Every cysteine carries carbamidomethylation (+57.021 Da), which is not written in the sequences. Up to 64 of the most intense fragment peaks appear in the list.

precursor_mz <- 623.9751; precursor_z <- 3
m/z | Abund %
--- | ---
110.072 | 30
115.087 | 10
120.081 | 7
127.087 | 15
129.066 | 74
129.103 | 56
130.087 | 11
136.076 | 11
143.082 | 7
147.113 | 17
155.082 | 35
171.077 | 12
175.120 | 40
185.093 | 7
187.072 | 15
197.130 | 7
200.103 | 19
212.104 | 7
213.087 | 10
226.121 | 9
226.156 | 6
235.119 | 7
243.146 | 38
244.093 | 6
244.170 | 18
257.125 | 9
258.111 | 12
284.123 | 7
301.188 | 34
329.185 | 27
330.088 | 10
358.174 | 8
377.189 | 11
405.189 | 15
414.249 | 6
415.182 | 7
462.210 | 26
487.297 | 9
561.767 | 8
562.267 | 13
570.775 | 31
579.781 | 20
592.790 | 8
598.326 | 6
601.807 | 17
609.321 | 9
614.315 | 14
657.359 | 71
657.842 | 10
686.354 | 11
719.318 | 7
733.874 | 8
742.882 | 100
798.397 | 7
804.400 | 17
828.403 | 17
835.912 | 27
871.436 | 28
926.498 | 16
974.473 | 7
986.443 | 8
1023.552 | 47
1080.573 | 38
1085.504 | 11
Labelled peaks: Imm-H at 110.072 | internal AA-CO at 115.087 | internal GP-CO at 127.087 | b2 at 129.066 | y1-H2O at 129.103 | y1-NH3 at 130.087 | internal AA at 143.082 | y1 at 147.113 | internal GP at 155.082 | internal P(ox)G at 171.077 | internal GE at 187.072 | b3 at 200.103 | y2-H2O at 226.156 | internal PH at 235.119 | y2 at 244.170 | b4 at 257.125 | internal AGE at 258.111 | y3 at 301.188 | y7^2+ at 329.185 | internal P(ox)GPH at 405.189 | b10-H2O^2+ at 415.182 | internal P(ox)GPHG at 462.210 | y13^2+ at 609.321 | y7 at 657.359 | y14^2+ at 657.842 | y15^2+ at 686.354 | y16-H2O^2+ at 733.874 | y16^2+ at 742.882 | y17-H2O^2+ at 798.397 | y18^2+ at 835.912 | y19^2+ at 871.436 | y10 at 926.498 | y11 at 1023.552 | y12 at 1080.573
Rank 1: GAAGEP(ox)GPHGPP(ox)GVP(ox)GSVGPK
Confidence: 0.75

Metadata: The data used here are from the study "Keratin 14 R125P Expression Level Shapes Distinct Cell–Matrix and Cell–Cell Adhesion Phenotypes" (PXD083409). The sample is from Homo sapiens. The sample: material: integrin adhesion complexes from keratinocytes; time: 72 h culture; extract: DTBP-crosslinked integrin adhesion complex isolation, in-gel trypsin digestion. Peptides were produced with trypsin as the protease. The measurements were made on Q Exactive HF.